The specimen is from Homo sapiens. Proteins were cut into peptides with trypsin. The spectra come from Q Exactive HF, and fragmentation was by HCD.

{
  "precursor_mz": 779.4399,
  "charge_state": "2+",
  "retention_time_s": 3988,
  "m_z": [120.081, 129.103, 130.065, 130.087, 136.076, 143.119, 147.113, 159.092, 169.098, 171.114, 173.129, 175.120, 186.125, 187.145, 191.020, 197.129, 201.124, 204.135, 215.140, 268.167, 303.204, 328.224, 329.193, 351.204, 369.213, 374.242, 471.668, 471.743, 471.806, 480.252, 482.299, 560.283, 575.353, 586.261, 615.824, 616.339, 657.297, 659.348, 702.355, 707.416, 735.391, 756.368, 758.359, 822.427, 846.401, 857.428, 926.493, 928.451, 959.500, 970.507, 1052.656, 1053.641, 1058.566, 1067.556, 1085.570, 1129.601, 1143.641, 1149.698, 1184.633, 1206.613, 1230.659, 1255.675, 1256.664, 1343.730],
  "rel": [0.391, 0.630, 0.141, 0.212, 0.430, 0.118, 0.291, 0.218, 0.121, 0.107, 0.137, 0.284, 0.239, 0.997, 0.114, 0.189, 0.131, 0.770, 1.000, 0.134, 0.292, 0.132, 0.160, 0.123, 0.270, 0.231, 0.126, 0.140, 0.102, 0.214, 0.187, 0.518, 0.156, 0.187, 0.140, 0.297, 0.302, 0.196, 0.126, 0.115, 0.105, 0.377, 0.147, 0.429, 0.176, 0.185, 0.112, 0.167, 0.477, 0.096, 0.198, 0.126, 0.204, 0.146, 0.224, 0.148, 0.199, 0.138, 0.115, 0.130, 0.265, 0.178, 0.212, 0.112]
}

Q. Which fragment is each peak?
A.
147.113  y(1) +K
204.135  y(2) +G
303.204  y(3) +V
374.242  y(4) +A
707.416  y(7) +SFV
959.500  y(9) +HD
480.252  y(9) 2+
1058.566  y(10) +V
1129.601  y(11) +A
1230.659  y(12) +T
615.824  y(12) 2+
1343.730  y(13) +I
215.140  b(2) +TL
328.224  b(3) +I
1085.570  b(10)
1184.633  b(11) +V
1255.675  b(12) +A
129.103  y(1)-H2O
130.087  y(1)-NH3
186.125  y(2)-H2O
471.743  y(9)-NH3 2+
197.129  b(2)-H2O
482.299  b(5)-H2O
1067.556  b(10)-H2O
187.145  a(2)
143.119  int(AV-CO)
171.114  int(AV)
120.081  imm(F)

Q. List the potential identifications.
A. TLITAVHDSFVAVGK, probability 0.99

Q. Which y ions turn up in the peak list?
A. y1, y2, y3, y4, y7, y9, y10, y11, y12 and y13.

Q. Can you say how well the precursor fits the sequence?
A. With a calculated m/z of 779.4354, the error comes to +5.8 ppm.

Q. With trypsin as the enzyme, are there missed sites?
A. Count: 0.

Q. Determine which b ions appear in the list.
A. b2, b3, b10, b11 and b12.